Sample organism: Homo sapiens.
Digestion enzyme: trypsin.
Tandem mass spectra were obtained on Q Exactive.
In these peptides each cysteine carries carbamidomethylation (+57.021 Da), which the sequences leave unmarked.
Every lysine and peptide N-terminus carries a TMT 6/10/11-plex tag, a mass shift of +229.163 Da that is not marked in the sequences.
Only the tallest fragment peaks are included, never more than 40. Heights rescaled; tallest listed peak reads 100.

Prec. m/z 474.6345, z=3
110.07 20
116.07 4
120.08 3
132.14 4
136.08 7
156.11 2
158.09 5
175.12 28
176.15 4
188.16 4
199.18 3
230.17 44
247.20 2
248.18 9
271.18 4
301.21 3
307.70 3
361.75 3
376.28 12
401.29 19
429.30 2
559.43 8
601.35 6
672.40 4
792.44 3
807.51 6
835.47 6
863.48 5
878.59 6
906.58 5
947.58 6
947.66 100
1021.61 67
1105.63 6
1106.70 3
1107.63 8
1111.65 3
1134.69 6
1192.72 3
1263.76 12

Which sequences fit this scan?
KYGVDLIR 99%

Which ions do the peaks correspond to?
175.12: y1; 401.29: y3; 672.40: y6; 835.47: y7; 807.51: b3; 906.58: b4; 1021.61: b5; 1134.69: b6; 158.09: y1-NH3; 271.18: y2-NH3; 559.43: a1; 878.59: a4; 1106.70: a6; 136.08: immonium Y; 230.17: cleaved tag

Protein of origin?
WD repeat-containing protein 82 (WDR82, Q6UXN9), residues 63 to 70.

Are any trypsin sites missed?
1 (after K1).

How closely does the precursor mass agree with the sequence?
Calc. m/z 474.6342, error +0.6 ppm.

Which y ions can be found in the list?
y1, y3, y6 and y7.